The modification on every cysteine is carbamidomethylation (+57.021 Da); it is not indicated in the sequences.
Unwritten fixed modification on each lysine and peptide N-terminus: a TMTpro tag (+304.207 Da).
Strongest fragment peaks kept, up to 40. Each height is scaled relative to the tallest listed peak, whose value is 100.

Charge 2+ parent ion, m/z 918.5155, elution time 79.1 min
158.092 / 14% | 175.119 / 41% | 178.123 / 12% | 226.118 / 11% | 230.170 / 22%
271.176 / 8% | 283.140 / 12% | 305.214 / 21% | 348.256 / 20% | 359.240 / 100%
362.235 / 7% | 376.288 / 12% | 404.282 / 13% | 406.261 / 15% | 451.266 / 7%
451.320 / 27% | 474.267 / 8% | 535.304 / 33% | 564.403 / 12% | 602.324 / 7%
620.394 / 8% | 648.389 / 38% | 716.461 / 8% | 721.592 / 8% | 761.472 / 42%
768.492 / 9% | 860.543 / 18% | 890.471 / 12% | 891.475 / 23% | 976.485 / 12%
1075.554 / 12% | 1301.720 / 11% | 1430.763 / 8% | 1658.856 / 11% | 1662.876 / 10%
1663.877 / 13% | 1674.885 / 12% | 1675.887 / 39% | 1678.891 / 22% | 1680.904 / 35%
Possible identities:
* TELLVTCLGADALR: 0.99
Modified residues: only the fixed ones; Elemental formula: C73[13C]7H139N19[15N]2O25S; Mass error: +0.9 ppm; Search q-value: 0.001; Precursor neutral mass: 1835.016 Da; Residues whose order the peaks leave open: T6-L8, G9-A10, A12-L13
What each peak is: y1-NH3 at 158.092 | y1 at 175.119 | y2-NH3 at 271.176 | tag ion at 305.214 | y3 at 359.240 | b1 at 406.261 | y4 at 474.267 | b2 at 535.304 | y6 at 602.324 | a3 at 620.394 | b3 at 648.389 | b4 at 761.472 | b5 at 860.543 | y9 at 976.485 | y10 at 1075.554 | y12 at 1301.720 | y13 at 1430.763

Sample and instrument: Source organism: Rattus norvegicus. Experimental condition: material: whole brain. Enzyme used for proteolysis: trypsin. MS instrument: Orbitrap Fusion | fragmentation: HCD.